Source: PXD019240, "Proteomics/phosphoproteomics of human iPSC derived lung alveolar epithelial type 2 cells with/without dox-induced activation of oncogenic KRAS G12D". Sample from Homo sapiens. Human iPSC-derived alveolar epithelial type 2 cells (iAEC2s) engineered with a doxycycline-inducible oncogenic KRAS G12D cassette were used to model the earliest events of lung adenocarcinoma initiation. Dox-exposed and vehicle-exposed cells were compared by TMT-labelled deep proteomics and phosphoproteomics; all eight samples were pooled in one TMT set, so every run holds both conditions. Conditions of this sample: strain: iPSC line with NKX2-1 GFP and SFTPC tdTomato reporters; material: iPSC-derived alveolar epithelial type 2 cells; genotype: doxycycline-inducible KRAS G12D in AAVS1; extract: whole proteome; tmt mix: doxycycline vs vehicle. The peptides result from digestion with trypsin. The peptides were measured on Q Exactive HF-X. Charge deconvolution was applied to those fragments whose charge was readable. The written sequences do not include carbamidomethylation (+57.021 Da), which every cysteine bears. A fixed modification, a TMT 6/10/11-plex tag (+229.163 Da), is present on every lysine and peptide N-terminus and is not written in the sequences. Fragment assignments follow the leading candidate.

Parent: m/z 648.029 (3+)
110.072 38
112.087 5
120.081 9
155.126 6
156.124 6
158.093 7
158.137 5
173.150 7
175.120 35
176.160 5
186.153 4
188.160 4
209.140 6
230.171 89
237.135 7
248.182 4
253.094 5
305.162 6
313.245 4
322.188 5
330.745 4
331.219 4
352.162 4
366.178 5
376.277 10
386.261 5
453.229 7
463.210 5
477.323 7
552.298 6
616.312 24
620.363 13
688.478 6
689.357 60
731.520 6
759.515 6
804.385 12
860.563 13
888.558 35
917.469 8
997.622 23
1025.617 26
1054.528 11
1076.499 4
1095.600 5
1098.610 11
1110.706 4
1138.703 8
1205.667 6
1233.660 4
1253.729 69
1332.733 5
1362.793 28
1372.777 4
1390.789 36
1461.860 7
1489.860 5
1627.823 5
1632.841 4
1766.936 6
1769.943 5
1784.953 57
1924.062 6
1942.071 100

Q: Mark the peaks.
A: imm. H = 110.072, imm. R-17 = 112.087, imm. F = 120.081, y1-17 = 158.093, y1 = 175.120, int HV-28 = 209.140, intact tag = 230.171, int HV = 237.135, int DH = 253.094, y2-17 = 305.162, y2 = 322.188, b1 = 331.219, int DHV = 352.162, int HLD = 366.178, y3 = 453.229, y4 = 552.298, b2 = 688.478, y5 = 689.357, a3 = 731.520, b3 = 759.515, y6 = 804.385, a4 = 860.563, b4 = 888.558, y7 = 917.469, a5 = 997.622, b5 = 1025.617, y8 = 1054.528, a6 = 1110.706, b6 = 1138.703, b7 = 1253.729, a8 = 1362.793, b8-18 = 1372.777, b8 = 1390.789, a9 = 1461.860, b9 = 1489.860, parent = 1942.071

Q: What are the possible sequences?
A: TKAEHLDHVMFR
Posterior probability: 0.99